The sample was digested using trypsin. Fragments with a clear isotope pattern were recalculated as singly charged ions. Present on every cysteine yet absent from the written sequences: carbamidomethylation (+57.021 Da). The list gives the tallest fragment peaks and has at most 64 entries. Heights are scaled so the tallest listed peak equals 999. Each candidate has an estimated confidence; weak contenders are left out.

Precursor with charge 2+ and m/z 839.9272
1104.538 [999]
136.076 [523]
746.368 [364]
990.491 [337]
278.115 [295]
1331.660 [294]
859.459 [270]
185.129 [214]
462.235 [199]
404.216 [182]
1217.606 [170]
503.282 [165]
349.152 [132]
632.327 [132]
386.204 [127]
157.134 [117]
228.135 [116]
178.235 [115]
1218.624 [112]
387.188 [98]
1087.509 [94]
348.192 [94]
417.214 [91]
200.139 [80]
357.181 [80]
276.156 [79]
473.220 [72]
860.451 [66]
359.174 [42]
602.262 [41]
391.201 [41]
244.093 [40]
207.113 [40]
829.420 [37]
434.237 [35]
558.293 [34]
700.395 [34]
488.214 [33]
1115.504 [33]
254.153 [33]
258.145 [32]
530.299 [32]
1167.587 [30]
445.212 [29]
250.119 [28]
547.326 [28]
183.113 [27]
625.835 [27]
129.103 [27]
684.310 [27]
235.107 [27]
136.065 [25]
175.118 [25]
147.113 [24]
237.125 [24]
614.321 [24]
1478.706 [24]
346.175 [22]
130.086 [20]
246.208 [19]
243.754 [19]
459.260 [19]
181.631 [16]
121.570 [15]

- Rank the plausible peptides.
  #1 LAYNINMLNEVQEK, probability 99%

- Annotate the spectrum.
  129.103 [y1-H2O] | 130.086 [y1-NH3] | 136.076 [Imm-Y] | 147.113 [y1] | 157.134 [a2] | 185.129 [b2] | 200.139 [internal-NI-CO] | 207.113 [internal-AY-CO] | 228.135 [internal-NI] | 235.107 [internal-AY] | 244.093 [internal-NE] | 250.119 [internal-YN-CO] | 258.145 [y2-H2O] | 276.156 [y2] | 278.115 [internal-YN] | 348.192 [b3] | 349.152 [internal-AYN] | 359.174 [internal-INM] | 386.204 [y3-H2O] | 387.188 [y3-NH3] | 391.201 [internal-YNI] | 404.216 [y3] | 434.237 [a4] | 445.212 [b4-NH3] | 462.235 [b4] | 473.220 [internal-NINM] | 488.214 [internal-MLNE] | 503.282 [y4] | 558.293 [b5-NH3] | 614.321 [y5-H2O] | 632.327 [y5] | 746.368 [y6] | 859.459 [y7] | 990.491 [y8] | 1087.509 [y9-NH3] | 1104.538 [y9] | 1331.660 [y11]

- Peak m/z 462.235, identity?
  The ion b4 gives the peak at m/z 462.235; it corresponds to the first 4 residues (LAYN), charge 1+.

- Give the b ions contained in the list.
  b2, b3 and b4.

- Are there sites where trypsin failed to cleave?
  It has none.

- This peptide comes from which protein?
  CSC1-like protein 2 (LOC118269598, A0A9R0EKI4, Spodoptera frugiperda), residues 258 to 271 (shared; other genes: 2).